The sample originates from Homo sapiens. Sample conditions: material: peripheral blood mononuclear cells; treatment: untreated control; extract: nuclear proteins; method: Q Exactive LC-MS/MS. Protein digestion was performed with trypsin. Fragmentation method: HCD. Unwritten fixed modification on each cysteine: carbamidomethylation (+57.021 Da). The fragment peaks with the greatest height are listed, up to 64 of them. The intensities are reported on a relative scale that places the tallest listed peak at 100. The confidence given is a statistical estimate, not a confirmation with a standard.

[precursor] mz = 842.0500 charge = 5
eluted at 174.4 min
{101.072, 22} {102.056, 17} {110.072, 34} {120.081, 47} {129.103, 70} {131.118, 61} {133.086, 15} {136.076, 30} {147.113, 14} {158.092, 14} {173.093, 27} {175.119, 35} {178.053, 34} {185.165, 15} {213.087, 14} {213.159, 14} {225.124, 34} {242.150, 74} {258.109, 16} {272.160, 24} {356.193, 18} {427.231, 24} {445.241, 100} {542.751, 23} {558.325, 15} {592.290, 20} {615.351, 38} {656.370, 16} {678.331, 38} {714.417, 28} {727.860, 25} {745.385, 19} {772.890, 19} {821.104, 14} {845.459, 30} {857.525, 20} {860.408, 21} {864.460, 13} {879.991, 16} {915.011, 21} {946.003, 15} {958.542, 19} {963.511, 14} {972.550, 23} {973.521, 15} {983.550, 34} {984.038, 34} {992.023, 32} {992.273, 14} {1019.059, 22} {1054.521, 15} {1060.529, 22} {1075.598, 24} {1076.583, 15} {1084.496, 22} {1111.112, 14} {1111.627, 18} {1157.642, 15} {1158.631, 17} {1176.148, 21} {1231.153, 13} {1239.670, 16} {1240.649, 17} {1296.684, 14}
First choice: LQNALNEQRVEFATLQEALAHALTEKEGKDQELAKLR isolated at M+1
Reliability: low, 40%
Could also be: LQNALN(deam)EQRVEFATLQEALAHALTEKEGKDQELAKLR (very low, 25%); LQNALNEQ(deam)RVEFATLQEALAHALTEKEGKDQELAKLR (very low, 15%); LQNALNEQRVEFATLQ(deam)EALAHALTEKEGKDQELAKLR (very low, 10%)
Protein's organism: Homo sapiens | Neutral mass: 4205.214 Da (M+1 peak)
Annotation (first sequence): {"y1": 175.119, "y7": 857.525, "y8": 972.550, "y16++": 915.011, "y17++": 983.550, "y18++": 1019.059, "y19++": 1075.598, "y20++": 1111.112, "y22++": 1239.670, "b2": 242.150, "b3": 356.193, "b4": 427.231, "b15++": 864.460, "y1-NH3": 158.092, "y22-NH3++": 1231.153, "b2-NH3": 225.124, "imm Q": 101.072, "imm E": 102.056, "imm H": 110.072, "imm F": 120.081}